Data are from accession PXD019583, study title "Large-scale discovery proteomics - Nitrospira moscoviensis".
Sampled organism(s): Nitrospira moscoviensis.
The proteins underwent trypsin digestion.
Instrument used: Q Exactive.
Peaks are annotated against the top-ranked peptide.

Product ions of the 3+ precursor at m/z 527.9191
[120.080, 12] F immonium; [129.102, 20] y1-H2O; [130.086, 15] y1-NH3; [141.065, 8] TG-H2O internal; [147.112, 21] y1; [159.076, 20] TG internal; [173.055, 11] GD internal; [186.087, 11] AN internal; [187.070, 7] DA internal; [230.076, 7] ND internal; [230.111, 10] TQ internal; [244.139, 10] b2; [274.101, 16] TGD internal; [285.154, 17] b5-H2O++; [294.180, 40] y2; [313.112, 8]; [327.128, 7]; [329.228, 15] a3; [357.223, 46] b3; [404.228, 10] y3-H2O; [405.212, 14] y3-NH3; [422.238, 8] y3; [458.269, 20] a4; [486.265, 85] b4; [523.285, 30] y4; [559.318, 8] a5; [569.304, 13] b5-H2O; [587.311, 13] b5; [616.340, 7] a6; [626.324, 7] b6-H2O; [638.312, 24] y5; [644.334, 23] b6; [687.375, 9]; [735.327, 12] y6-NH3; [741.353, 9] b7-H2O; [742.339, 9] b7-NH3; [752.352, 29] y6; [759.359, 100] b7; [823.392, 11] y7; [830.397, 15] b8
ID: RSLETGDANDTQFK (99%)
Molecular formula: C65H104N20O26 | Precursor error: -4.8 ppm | Share of listed intensity explained: 97% | Bond coverage: 12 of 13 | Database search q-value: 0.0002 | Protein's organism: Nitrospira moscoviensis | Neutral mass: 1580.735 Da